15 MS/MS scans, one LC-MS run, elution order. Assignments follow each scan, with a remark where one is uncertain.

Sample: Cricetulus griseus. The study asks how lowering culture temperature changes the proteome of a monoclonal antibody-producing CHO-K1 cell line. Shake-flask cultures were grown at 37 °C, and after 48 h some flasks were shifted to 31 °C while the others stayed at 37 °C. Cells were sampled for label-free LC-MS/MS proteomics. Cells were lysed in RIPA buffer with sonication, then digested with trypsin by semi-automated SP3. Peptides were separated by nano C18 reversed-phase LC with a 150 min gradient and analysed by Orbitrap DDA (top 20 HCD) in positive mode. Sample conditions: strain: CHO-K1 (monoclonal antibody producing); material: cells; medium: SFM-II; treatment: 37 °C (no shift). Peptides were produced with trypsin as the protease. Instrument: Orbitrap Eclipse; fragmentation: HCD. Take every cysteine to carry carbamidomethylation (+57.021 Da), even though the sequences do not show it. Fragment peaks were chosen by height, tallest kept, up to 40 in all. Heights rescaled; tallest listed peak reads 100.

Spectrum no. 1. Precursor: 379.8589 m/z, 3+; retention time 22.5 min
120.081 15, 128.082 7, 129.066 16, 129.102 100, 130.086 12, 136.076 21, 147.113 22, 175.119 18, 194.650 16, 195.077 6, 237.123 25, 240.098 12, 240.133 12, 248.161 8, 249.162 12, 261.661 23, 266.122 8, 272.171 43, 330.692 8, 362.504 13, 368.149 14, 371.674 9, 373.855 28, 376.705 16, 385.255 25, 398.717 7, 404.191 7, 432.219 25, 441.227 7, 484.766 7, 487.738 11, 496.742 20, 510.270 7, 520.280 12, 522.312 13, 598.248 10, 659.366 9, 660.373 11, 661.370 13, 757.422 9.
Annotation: 175.119 y1, 272.171 y2, 385.255 y3, 522.312 y4, 261.661 y4(2+), 376.705 y6(2+), 441.227 y7(2+), 432.219 y7-18(2+), 496.742 y8-17(2+), 240.098 b2-17, 598.248 b5-18, 373.855 p-18(3+)
Best hit: QQETEHLPR
Est. probability: 0.99
Share of listed intensity explained: 37%
Bonds covered: 6 of 8
Observed mass: 1136.555 Da

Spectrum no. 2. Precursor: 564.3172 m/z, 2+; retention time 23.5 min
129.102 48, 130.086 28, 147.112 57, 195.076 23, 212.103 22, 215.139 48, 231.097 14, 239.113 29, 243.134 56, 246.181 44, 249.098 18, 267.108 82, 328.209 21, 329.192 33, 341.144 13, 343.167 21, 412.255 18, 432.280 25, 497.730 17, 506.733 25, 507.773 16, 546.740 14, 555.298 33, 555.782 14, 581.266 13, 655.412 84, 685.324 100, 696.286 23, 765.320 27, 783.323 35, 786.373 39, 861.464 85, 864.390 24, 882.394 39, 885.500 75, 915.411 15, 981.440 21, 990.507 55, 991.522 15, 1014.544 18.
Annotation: 147.112 y1, 655.412 y6, 328.209 y6(2+), 885.500 y8, 1014.544 y9, 507.773 y9(2+), 243.134 b2, 129.102 y1-18, 130.086 y1-17, 215.139 a2, 412.255 internal-PVSK
Best hit: IETEPVSKPK
Est. probability: 0.90
Share of listed intensity explained: 34%
Bonds covered: 4 of 9
Observed mass: 1126.620 Da
Likely interfering peptide: HESQVDSVVK [z=2] - 246.181 y2, 267.108 b2, 432.280 y4, 581.266 b5, 783.323 b7, 861.464 y8, 882.394 b8, 990.507 y9

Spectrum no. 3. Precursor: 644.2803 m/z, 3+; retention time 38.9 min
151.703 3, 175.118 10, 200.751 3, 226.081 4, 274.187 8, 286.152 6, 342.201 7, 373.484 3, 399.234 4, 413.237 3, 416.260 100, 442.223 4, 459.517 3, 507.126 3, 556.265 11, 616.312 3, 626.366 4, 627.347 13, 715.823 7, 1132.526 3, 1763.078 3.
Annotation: 175.118 y1, 274.187 y2, 442.223 y8(2+), 556.265 y10(2+), 715.823 y13(2+), 226.081 b2-18
Best hit: ENQEDGFPMHDGKGDVR
Est. probability: 0.90
Share of listed intensity explained: 22%
Bonds covered: 5 of 16
Observed mass: 1929.819 Da

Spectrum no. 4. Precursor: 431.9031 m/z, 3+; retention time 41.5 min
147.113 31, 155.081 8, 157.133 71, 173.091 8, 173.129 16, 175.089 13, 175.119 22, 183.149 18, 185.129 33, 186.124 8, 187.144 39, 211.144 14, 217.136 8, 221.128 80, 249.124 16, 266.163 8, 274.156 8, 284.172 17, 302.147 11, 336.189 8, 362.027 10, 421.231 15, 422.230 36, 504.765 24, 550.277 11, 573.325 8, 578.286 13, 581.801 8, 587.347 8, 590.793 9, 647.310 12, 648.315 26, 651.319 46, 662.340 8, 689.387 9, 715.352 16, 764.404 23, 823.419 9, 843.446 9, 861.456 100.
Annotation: 147.113 y1, 284.172 y2, 421.231 y3, 550.277 y4, 651.319 y5, 764.404 y6, 861.456 y7, 504.765 y8(2+), 185.129 b2, 266.163 y2-18, 843.446 y7-18, 422.230 y7-18(2+), 581.801 y10-18(2+), 157.133 a2, 155.081 internal-AT-18, 173.091 internal-AT, 183.149 internal-PL-28, 211.144 internal-PL, 221.128 internal-TF-28, 249.124 internal-TF, 715.352 internal-PLTEHH
Best hit: LATFPLTEHHK
Est. probability: 0.99
Share of listed intensity explained: 71%
Bonds covered: 9 of 10
Observed mass: 1292.687 Da

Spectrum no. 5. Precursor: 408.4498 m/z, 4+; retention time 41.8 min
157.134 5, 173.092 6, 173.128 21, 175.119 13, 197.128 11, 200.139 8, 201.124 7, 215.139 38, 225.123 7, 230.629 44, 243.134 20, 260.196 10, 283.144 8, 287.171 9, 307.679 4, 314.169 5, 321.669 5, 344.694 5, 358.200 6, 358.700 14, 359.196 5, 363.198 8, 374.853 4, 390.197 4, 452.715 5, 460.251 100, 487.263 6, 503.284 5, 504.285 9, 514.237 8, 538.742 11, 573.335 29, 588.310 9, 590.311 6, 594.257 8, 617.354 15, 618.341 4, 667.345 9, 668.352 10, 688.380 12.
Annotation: 175.119 y1, 514.237 y4, 321.669 y5(2+), 452.715 y7(2+), 538.742 y9(2+), 314.169 b3, 594.257 y10-17(2+), 157.134 a2
Best hit: LAELQGDFDKHSDR
Est. probability: 0.90
Share of listed intensity explained: 12%
Bonds covered: 6 of 13
Protein match: IKBKB interacting protein (Ikbip, A0A8C2QIP6)
Observed mass: 1629.770 Da

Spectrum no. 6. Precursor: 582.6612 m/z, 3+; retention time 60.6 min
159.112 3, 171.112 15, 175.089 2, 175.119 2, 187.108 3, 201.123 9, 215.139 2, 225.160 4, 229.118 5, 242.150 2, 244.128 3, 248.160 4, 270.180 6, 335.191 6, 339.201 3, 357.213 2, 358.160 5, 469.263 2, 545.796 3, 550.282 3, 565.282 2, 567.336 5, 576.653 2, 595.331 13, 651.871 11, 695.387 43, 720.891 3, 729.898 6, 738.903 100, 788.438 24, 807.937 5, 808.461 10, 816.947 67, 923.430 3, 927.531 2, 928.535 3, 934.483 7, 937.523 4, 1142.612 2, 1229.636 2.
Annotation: 248.160 y2, 335.191 y3, 550.282 y5, 934.483 y9, 545.796 y10(2+), 595.331 y11(2+), 651.871 y12(2+), 695.387 y13(2+), 738.903 y14(2+), 788.438 y15(2+), 816.947 y16(2+), 171.112 b2, 270.180 b3, 357.213 b4, 729.898 y14-18(2+), 807.937 y16-18(2+), 339.201 b4-18, 576.653 p-18(3+), 159.112 internal-VS-28, 187.108 internal-VS, 201.123 internal-SI, 244.128 internal-GVS
Best hit: LGVSSIVRPSSISQSTK
Est. probability: 0.99
Share of listed intensity explained: 85%
Bonds covered: 11 of 16
Protein match: Phosphatidate cytidylyltransferase, mitochondrial (Tamm41, G3HVG5)
Observed mass: 1744.962 Da

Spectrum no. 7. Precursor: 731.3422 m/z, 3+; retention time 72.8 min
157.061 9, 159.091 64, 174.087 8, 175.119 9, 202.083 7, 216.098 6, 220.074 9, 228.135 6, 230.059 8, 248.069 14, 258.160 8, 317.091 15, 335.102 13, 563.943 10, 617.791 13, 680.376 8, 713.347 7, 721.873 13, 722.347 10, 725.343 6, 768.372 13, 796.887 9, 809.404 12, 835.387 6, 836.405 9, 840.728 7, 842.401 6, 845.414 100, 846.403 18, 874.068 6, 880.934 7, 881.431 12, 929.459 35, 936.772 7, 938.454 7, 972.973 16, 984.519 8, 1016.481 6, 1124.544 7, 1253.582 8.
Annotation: 175.119 y1, 680.376 y5, 809.404 y6, 938.454 y7, 1124.544 y8, 1253.582 y9, 768.372 y12(2+), 796.887 y13(2+), 845.414 y14(2+), 880.934 y15(2+), 929.459 y16(2+), 972.973 y17(2+), 1016.481 y18(2+), 248.069 b2, 335.102 b3, 836.405 y14-18(2+), 230.059 b2-18, 317.091 b3-18, 220.074 a2, 725.343 p-18(3+), 159.091 imm W, 881.431 y15(2+)+i
Best hit: CSSPAPGPGKEWEEYTQIR
Est. probability: 0.99
Share of listed intensity explained: 72%
Bonds covered: 13 of 18
Protein match: protein-histidine N-methyltransferase (Setd3, G3HIW3)
Observed mass: 2191.005 Da

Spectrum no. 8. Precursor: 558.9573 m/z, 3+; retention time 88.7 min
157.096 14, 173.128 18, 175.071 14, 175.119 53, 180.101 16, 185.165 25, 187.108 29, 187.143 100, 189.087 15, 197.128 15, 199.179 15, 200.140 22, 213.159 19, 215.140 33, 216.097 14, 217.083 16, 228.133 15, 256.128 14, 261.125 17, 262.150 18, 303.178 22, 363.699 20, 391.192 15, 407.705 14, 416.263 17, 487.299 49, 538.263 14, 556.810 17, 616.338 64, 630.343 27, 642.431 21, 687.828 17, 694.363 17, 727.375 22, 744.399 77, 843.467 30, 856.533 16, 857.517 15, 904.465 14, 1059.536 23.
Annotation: 175.119 y1, 303.178 y2, 416.263 y3, 487.299 y4, 744.399 y6, 843.467 y7, 215.140 b2, 616.338 b6, 1059.536 b10, 727.375 y6-17, 363.699 y6-18(2+), 197.128 b2-18, 187.143 a2, 175.071 internal-SS, 187.108 internal-SV, 189.087 internal-SE-28, 200.140 internal-VQ-28, 216.097 internal-QS, 217.083 internal-SE, 228.133 internal-VQ
Best hit: TLSSVQSEVQEALQR
Est. probability: 0.99
Share of listed intensity explained: 65%
Bonds covered: 9 of 14
Observed mass: 1673.850 Da

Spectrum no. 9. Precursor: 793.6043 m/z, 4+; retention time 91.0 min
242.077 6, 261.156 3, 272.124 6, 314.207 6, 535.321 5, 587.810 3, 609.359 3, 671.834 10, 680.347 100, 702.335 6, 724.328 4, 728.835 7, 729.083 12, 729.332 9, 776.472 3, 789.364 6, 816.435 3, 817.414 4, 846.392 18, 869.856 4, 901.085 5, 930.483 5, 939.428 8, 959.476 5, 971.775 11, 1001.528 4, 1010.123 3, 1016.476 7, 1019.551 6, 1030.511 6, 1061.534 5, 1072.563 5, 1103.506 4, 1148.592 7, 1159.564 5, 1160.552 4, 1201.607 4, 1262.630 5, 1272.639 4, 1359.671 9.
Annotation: 261.156 y2, 816.435 y7, 1061.534 y10, 587.810 y11(2+), 728.835 y27(4+), 1272.639 y12-17, 242.077 b3-18, 729.083 y27(4+)+i, 729.332 y27(4+)+2i
Best hit: GSDPDGESDGHGQGFYLYDLGSTHGTFLNK
Est. probability: 0.60
Observed mass: 3170.388 Da
Likely interfering peptide: DIPNENELQFQIK [z=2] - 535.321 y4, 776.472 y6, 1019.551 y8, 1148.592 y9, 1262.630 y10

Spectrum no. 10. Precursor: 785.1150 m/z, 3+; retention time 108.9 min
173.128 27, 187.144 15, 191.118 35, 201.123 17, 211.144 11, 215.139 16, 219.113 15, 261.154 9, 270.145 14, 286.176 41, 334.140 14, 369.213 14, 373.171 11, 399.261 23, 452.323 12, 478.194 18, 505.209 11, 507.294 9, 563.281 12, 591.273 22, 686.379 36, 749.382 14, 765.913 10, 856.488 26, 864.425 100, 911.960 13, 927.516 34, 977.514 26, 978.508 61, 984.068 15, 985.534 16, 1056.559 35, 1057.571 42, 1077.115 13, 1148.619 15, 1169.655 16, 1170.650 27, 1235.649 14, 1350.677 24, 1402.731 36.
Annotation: 749.382 y7, 1402.731 y14, 765.913 y15(2+), 927.516 y18(2+), 984.068 y19(2+), 1077.115 y21(2+), 201.123 b2, 270.145 b3-18, 369.213 b4-18, 173.128 a2, 286.176 internal-VSV, 399.261 internal-VSVL, 452.323 internal-PILK
Best hit: TVSVLPILKPGSVVVDGPFATEK
Est. probability: 0.90
Share of listed intensity explained: 29%
Bonds covered: 6 of 22
Observed mass: 2352.323 Da
Likely interfering peptide: AFDSGIIPMEFVNK [z=2] - 219.113 b2, 261.154 y2, 334.140 b3, 478.194 b5, 507.294 y4, 864.425 y7, 977.514 y8

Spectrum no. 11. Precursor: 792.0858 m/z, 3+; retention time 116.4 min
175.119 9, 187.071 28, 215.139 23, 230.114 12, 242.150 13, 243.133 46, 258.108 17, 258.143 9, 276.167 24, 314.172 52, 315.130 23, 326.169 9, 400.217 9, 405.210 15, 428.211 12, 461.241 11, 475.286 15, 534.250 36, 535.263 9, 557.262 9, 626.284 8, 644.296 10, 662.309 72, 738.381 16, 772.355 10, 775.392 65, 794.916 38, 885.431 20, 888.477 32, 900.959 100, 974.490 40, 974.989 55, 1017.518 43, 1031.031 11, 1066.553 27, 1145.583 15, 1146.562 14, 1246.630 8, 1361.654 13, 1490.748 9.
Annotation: 475.286 y4, 738.381 y12(2+), 794.916 y13(2+), 900.959 y15(2+), 974.490 y16(2+), 1031.031 y17(2+), 1066.553 y18(2+), 243.133 b2, 314.172 b3, 258.143 y2-17, 1361.654 y11-17, 215.139 a2, 326.169 internal-PDL, 461.241 internal-EALF, 626.284 internal-PQRED, 974.989 y16(2+)+i
Best hit: LEALFPDLPQREDIFDSLQK
Est. probability: 0.90
Share of listed intensity explained: 48%
Bonds covered: 7 of 19
Observed mass: 2373.236 Da
Likely interfering peptide: DAAGLESQLQDTQELLQEETR [z=3] - 175.119 y1, 187.071 b2, 258.108 b3, 276.167 y2, 315.130 b4, 405.210 y3, 428.211 b5, 534.250 y4, 662.309 y5, 775.392 y6, 885.431 b9, 888.477 y7, 1017.518 y8, 1145.583 y9, 1246.630 y10

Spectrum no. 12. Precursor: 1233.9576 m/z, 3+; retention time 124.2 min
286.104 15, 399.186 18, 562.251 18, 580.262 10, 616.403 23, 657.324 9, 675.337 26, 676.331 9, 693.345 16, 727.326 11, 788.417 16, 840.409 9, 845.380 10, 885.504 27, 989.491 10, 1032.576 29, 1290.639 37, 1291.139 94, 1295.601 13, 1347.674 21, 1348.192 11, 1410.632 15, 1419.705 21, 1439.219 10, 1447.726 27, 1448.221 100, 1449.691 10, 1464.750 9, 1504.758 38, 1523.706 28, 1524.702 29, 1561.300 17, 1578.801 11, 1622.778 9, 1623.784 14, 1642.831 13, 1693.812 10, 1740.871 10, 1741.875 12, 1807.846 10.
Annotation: 616.403 y6, 885.504 y9, 1032.576 y10, 1740.871 y16, 1290.639 y24(2+), 1447.726 y28(2+), 580.262 b5, 693.345 b6, 1439.219 y28-17(2+), 286.104 b3-18, 399.186 b4-18, 562.251 b5-18, 675.337 b6-18, 788.417 b7-18, 989.491 b10-18, 1291.139 y24(2+)+i, 1741.875 y16+i
Best hit: ESSIYLIGGSIPEEDAGKLYNTCAVFGPDGSLLVK
Est. probability: 0.60
Observed mass: 3698.851 Da

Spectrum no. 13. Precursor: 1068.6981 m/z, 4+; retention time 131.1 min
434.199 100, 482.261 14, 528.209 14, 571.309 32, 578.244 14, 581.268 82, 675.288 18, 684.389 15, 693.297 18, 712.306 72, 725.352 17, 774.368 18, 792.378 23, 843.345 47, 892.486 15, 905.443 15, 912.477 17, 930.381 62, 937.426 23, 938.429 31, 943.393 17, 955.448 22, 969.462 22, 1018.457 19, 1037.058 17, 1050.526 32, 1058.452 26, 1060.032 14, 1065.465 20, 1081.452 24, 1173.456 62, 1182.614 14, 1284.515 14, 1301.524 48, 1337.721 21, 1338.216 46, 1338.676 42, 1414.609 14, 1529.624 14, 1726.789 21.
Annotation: 434.199 y4, 581.268 y5, 712.306 y6, 843.345 y7, 930.381 y8, 1058.452 y9, 1173.456 y10, 1301.524 y11, 1414.609 y12, 1529.624 y13, 693.297 b6, 1338.676 b12, 1726.789 b15, 1284.515 y11-17, 528.209 b5-18, 675.288 b6-18
Best hit: EGVMEFLLANHPLDCPICDQGGECDLQDQSMMFGSDR
Est. probability: 0.90
Share of listed intensity explained: 57%
Bonds covered: 13 of 36
Protein match: NADH-ubiquinone oxidoreductase 75 kDa subunit, mitochondrial (Ndufs1, G3HDL7)
Observed mass: 4270.763 Da

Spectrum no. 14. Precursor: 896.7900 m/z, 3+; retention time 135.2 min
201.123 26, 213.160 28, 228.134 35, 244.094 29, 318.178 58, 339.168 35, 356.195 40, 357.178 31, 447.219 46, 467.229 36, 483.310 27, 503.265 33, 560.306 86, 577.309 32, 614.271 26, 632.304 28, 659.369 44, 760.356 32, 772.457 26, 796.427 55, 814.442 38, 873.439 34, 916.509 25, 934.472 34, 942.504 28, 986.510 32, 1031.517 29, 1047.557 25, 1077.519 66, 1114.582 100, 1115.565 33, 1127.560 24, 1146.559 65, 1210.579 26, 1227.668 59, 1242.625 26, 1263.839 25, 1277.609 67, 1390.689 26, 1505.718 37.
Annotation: 318.178 y3, 447.219 y4, 560.306 y5, 659.369 y6, 772.457 y7, 916.509 y9, 1146.559 y11, 1277.609 y12, 1390.689 y13, 1505.718 y14, 228.134 b2, 356.195 b3, 503.265 b4, 814.442 b7, 942.504 b8, 339.168 b3-17, 796.427 b7-18, 201.123 internal-SL, 213.160 internal-LV, 244.094 internal-QD, 357.178 internal-LQD
Best hit: QVQFPTIQLQDLMDDGSLVLENGK
Est. probability: 0.99
Share of listed intensity explained: 55%
Bonds covered: 15 of 23
Protein match: Glutamyl-tRNA(Gln) amidotransferase subunit A, mitochondrial (Qrsl1, G3GXJ1)
Observed mass: 2687.348 Da

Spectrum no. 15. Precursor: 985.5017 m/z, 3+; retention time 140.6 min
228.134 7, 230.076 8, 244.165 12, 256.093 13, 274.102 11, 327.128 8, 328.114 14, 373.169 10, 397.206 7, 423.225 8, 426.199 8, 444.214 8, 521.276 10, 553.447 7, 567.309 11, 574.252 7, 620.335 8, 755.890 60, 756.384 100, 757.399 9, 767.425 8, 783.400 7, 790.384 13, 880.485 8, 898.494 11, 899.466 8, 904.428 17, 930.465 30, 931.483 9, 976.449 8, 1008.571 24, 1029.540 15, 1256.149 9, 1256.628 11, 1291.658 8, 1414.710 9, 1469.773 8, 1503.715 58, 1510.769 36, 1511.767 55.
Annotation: 244.165 y2, 521.276 y5, 620.335 y6, 783.400 y7, 930.465 y8, 1029.540 y9, 1291.658 y11, 1503.715 y13, 1256.149 y23(2+), 274.102 b3, 373.169 b4, 444.214 b5, 256.093 b3-18, 426.199 b5-18, 328.114 internal-PDD, 397.206 internal-PGLE, 567.309 internal-PGLEGL, 574.252 internal-PDDFV
Best hit: GDTVAPGLEGLLSLQPDDFVFYVGGYPK
Est. probability: 0.90
Share of listed intensity explained: 36%
Bonds covered: 11 of 27
Observed mass: 2953.483 Da